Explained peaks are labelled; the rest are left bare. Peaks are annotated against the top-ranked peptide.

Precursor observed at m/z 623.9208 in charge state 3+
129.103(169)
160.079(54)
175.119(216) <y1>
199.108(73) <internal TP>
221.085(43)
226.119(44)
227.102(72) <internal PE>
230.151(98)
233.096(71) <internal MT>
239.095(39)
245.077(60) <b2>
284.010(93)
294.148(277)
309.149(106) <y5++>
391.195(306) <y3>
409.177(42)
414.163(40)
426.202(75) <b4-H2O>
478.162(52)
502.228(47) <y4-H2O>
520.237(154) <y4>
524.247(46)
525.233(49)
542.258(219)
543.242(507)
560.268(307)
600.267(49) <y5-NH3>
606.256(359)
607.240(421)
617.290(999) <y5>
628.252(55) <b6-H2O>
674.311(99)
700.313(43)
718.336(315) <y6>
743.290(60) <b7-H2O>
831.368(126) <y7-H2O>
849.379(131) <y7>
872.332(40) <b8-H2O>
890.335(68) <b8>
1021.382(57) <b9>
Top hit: EDKASDDEMMTPESER
P(correct): 0.99
Modifications: none; Chemical formula: C72H116N20O34S2; Monoisotopic mass: 1868.7404 Da; Explained intensity: 51%; Stretches of unproven order: E1-D2, K3-E8, S14-E15

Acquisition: Derived from Homo sapiens. enzyme=trypsin. Dissociation method: HCD.